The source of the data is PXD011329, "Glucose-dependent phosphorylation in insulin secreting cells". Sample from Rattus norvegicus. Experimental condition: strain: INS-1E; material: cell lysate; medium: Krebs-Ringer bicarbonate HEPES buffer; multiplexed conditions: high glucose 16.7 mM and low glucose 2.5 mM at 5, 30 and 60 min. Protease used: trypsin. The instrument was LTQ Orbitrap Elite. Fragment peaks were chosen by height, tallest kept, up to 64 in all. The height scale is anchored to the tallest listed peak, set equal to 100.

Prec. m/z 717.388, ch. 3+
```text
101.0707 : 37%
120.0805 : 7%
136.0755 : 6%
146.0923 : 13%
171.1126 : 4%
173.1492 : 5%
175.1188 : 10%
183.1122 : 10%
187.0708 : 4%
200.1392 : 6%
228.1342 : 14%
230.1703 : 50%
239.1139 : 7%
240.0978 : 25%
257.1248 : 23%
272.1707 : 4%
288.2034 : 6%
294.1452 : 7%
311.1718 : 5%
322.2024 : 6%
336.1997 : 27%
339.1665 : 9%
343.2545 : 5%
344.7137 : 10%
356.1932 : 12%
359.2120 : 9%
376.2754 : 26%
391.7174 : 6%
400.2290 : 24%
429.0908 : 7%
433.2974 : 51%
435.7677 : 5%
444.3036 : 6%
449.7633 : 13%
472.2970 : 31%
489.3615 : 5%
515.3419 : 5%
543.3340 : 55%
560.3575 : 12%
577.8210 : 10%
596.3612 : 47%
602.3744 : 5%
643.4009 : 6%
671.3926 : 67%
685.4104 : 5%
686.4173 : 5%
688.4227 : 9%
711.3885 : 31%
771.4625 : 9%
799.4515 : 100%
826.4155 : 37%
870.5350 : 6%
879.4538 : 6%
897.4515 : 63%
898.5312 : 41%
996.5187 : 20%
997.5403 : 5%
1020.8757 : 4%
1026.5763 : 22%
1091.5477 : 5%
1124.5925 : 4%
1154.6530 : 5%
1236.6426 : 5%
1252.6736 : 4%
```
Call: (+229.16)-ELAQQVQQVADDYGK(+229.16)
Estimated confidence: 0.99
Alternatives: none
Modifications: a TMT 6/10/11-plex tag on the N-terminus and a TMT 6/10/11-plex tag on K15
Explained intensity: 67%
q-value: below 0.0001
Taxon: Rattus norvegicus
Neutral mass: 2149.142 Da
Order not shown by the fragments: V6-Q7
Assignments:
| m/z | ion |
|---|---|
| 376.2754 | y1 |
| 433.2974 | y2 |
| 596.3612 | y3 |
| 711.3885 | y4 |
| 356.1932 | y4++ |
| 826.4155 | y5 |
| 897.4515 | y6 |
| 996.5187 | y7 |
| 359.2120 | b1 |
| 472.2970 | b2 |
| 543.3340 | b3 |
| 671.3926 | b4 |
| 799.4515 | b5 |
| 1026.5763 | b7 |
| 444.3036 | a2 |
| 515.3419 | a3 |
| 643.4009 | a4 |
| 171.1126 | int VA |
| 187.0708 | int AD |
| 200.1392 | int QV-CO |
| 228.1342 | int QV |
| 257.1248 | int QQ |
| 101.0707 | Q immonium |
| 136.0755 | Y immonium |
| 230.1703 | intact tag |